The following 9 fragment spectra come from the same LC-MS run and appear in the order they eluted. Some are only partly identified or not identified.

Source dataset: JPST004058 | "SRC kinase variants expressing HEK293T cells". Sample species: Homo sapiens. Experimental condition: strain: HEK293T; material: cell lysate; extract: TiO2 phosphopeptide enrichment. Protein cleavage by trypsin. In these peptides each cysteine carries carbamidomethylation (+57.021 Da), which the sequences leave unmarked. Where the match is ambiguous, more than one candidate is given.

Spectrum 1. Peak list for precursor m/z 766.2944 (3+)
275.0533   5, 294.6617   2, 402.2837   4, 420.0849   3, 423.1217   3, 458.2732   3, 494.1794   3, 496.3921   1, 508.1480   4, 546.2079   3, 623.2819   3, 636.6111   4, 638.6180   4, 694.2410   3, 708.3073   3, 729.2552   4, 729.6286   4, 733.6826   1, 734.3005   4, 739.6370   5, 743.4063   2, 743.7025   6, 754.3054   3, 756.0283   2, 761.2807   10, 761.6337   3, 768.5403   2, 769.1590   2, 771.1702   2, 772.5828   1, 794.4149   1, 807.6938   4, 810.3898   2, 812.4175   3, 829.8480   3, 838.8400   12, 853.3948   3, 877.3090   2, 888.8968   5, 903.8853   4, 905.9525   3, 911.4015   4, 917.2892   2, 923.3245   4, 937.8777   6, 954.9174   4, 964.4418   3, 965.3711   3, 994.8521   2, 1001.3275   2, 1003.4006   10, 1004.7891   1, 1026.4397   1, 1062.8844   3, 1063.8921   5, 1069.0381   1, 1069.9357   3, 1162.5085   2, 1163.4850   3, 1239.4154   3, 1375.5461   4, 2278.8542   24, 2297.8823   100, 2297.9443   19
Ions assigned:
402.28: y3
743.41: y6
1162.51: y9
937.88: y14++
1003.40: y15++
423.12: b3
694.24: b10++
812.42: y7-H3PO4
708.31: y11-NH3++
888.90: y14-H3PO4++
Plausible peptides: {"CMMAQY(+79.97)NRHDS(+79.97)PEDVKR": 0.90}
Modified residues: phosphorylation on Y6 and phosphorylation on S11
Chemical formula: C86H139N29O35P2S3
Theoretical neutral mass: 2295.8626 Da
Explained intensity: 12%
Bond coverage: 6 of 16
From protein: Stress-induced-phosphoprotein 1 (STIP1, P31948)

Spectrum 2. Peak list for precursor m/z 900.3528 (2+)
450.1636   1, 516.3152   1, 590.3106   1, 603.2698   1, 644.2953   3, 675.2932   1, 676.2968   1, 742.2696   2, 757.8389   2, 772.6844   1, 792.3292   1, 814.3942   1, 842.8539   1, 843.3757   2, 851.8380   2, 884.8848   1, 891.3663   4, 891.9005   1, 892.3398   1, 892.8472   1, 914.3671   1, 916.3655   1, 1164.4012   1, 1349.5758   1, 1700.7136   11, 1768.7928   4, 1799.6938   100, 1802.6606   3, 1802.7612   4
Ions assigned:
742.27: b6
644.30: b6-H3PO4
1799.69: precursor
Plausible peptides: {"TTRTS(+79.97)DVGGY(+79.97)YYEK": 0.10, "TTRTS(+79.97)DVGGYY(+79.97)YEK": 0.05, "TTRT(+79.97)SDVGGY(+79.97)YYEK": 0.05, "TTRTS(+79.97)DVGGYYY(+79.97)EK": 0.05}

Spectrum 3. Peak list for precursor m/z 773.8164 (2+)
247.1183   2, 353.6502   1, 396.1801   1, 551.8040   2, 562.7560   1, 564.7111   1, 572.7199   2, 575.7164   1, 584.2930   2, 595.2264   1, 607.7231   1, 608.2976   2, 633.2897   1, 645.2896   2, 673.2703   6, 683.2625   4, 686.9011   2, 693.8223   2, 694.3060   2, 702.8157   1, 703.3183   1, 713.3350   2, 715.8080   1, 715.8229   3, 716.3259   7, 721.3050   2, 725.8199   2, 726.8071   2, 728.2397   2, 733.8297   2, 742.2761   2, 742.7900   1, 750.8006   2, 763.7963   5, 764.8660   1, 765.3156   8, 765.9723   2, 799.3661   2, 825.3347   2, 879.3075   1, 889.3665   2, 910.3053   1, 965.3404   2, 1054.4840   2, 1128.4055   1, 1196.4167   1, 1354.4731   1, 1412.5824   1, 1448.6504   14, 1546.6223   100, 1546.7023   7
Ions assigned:
799.37: y6
1054.48: y9
607.72: b11++
694.31: y5-H2O
1196.42: b11-H2O
765.32: precursor-NH3++
1546.62: precursor
Plausible peptides: {"HSTS(+79.97)PASSEYSWK": 0.60, "HST(+79.97)SPASSEYSWK": 0.15, "HS(+79.97)TSPASSEYSWK": 0.15}
From protein: Tetratricopeptide repeat protein 14 (TTC14, Q96N46)

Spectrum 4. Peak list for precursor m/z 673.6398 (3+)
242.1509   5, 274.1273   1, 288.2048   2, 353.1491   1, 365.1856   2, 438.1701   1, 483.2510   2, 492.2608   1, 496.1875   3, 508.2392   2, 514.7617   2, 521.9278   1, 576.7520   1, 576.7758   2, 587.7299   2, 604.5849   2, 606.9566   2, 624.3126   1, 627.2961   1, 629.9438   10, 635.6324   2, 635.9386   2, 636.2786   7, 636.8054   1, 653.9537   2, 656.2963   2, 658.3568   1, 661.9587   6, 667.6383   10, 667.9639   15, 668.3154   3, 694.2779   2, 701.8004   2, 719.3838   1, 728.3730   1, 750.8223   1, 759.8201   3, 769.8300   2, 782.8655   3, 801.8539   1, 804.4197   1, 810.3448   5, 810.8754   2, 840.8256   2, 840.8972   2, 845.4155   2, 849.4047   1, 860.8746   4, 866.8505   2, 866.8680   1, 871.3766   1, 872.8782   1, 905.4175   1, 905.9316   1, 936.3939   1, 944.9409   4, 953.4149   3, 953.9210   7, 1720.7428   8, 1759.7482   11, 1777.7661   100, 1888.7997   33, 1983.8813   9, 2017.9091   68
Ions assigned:
288.20: y2
496.19: y7++
759.82: y11++
810.34: y12++
1720.74: y13
860.87: y13++
1777.77: y14
953.41: y15++
242.15: b2
636.81: b11++
694.28: y10-H2O++
750.82: y11-H2O++
1759.75: y14-H2O
1888.80: y15-NH3
483.25: b5-H2O
667.64: precursor-H2O+++
667.96: precursor-NH3+++
Plausible peptides: {"LQGTTIREEDEY(+79.97)SELR": 0.99}
Modified residues: phosphorylation on Y12
Chemical formula: C81H132N23O35P
Theoretical neutral mass: 2017.8994 Da
Explained intensity: 54%
Bond coverage: 8 of 15
From protein: Colorectal mutant cancer protein (MCC, P23508)

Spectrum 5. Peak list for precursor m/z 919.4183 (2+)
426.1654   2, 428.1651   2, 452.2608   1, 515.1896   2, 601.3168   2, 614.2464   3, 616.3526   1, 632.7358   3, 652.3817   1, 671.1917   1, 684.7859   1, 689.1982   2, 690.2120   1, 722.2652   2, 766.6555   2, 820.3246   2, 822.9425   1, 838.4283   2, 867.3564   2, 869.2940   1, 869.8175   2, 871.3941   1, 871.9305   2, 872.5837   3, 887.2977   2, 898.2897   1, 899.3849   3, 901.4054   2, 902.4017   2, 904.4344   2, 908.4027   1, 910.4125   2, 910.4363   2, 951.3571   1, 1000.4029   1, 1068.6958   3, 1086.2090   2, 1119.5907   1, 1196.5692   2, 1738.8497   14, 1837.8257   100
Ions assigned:
452.26: y4
652.38: y6
838.43: y8
689.20: b5
887.30: b7
1000.40: b8
671.19: b5-H2O
869.29: b7-H2O
902.40: b8-H3PO4
684.79: b12-H2O++
910.41: precursor-H2O++
1837.83: precursor
Plausible peptides: {"TRS(+79.97)PS(+79.97)PTLGESLAPHK": 0.65, "T(+79.97)RS(+79.97)PSPTLGESLAPHK": 0.15, "T(+79.97)RSPS(+79.97)PTLGESLAPHK": 0.05}
From protein: Pleckstrin homology-like domain family B member 1 (PHLDB1, Q86UU1)

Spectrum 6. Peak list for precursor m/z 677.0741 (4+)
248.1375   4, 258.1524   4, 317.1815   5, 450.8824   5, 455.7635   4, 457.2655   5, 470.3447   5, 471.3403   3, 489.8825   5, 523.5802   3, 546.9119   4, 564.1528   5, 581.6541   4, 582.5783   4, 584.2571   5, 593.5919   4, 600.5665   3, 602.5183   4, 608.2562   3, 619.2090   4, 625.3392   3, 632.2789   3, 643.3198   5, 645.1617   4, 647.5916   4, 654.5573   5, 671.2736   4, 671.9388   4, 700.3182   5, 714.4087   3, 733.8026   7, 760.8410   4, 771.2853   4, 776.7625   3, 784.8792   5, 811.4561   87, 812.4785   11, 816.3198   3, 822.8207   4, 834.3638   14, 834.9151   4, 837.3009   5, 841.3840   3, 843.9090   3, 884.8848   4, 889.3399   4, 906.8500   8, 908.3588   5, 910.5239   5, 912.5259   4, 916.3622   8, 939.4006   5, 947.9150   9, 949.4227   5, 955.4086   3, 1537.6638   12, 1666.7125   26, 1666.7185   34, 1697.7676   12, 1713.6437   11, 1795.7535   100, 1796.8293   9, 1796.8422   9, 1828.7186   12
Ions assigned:
714.41: y6
811.46: y7
910.52: y8
455.76: y8++
1537.66: b14
1666.71: b15
1795.75: b16
947.92: b17++
632.28: b17+++
625.34: b6-H3PO4
1697.77: b16-H3PO4
1796.84: b17-H3PO4
939.40: b17-NH3++
Plausible peptides: {"RKVS(+79.97)GDSSHTETTAEEVPEDPLLK": 0.25, "RKVSGDSSHTETT(+79.97)AEEVPEDPLLK": 0.25, "RKVSGDSS(+79.97)HTETTAEEVPEDPLLK": 0.15, "RKVSGDS(+79.97)SHTETTAEEVPEDPLLK": 0.10}

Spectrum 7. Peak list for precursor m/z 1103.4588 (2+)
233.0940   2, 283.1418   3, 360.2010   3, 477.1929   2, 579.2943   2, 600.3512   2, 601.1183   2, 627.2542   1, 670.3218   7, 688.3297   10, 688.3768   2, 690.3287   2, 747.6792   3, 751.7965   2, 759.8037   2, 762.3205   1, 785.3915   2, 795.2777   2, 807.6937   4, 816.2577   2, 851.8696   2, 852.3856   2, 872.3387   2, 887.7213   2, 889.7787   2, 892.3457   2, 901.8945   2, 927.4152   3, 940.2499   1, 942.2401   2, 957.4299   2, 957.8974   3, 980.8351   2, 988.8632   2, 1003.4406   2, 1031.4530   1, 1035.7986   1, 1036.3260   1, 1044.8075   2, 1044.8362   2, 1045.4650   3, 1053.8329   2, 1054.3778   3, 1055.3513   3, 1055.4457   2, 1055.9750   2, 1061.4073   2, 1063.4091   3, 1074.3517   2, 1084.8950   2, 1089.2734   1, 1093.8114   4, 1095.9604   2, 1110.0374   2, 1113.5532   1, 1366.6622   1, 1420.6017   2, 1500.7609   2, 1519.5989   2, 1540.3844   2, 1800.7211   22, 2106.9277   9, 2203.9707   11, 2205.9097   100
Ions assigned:
627.25: y5
759.80: y13++
1800.72: y16
957.43: y17++
688.33: b6
785.39: b7
1420.60: y13-H3PO4
851.87: y16-H3PO4++
892.35: y16-NH3++
670.32: b6-H2O
1366.66: b13-H3PO4
Plausible peptides: {"EYIPGQPPLS(+79.97)QSSDSS(+79.97)PTR": 0.25, "EYIPGQPPLSQS(+79.97)SDSS(+79.97)PTR": 0.15, "EYIPGQPPLSQSS(+79.97)DSS(+79.97)PTR": 0.15, "EYIPGQPPLS(+79.97)QSSDS(+79.97)SPTR": 0.05}

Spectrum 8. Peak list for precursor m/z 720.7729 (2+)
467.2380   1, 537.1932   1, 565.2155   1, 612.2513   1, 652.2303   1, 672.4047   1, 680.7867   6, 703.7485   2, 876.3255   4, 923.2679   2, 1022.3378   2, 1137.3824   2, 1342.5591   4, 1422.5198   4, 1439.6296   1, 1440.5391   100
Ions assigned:
565.22: y3
923.27: y5
1022.34: y6
876.33: b6
1440.54: precursor
Plausible peptides: {"FRDVY(+79.97)DY(+79.97)FR": 0.90}
Modified residues: phosphorylation on Y5 and phosphorylation on Y7
Chemical formula: C61H83N15O22P2
Theoretical neutral mass: 1439.5312 Da
Explained intensity: 82%
Bond coverage: 3 of 8
From protein: Protein farnesyltransferase/geranylgeranyltransferase type-1 subunit alpha (FNTA, P49354)

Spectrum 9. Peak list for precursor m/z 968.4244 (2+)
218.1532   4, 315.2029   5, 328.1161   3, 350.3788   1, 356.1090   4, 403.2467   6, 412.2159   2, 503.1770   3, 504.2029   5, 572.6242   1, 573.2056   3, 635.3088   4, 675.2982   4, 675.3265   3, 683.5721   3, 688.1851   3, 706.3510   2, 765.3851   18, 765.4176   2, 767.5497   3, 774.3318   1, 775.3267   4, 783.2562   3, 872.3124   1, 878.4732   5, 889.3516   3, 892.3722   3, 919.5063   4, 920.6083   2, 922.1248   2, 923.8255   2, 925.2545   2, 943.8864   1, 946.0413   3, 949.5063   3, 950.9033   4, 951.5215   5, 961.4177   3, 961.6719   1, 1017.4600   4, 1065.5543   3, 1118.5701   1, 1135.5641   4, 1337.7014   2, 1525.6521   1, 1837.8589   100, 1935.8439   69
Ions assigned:
218.15: y2
315.20: y3
765.39: y7
878.47: y8
949.51: y9
1135.56: y11
688.19: b5
872.31: b7
356.11: b3-H3PO4
503.18: b4-H3PO4
783.26: b6-H2O
774.33: b7-H3PO4
889.35: b8-H3PO4
1935.84: precursor
Plausible peptides: {"(+42.01)-S(+79.97)DEFSLADALPEHSPAK": 0.98}
Modified residues: acetylation on the N-terminus and phosphorylation on S1
Chemical formula: C81H123N20O33P
Theoretical neutral mass: 1934.8299 Da
Explained intensity: 40%
Bond coverage: 8 of 16
From protein: MAPK-interacting and spindle-stabilizing protein-like (MAPK1IP1L, Q8NDC0)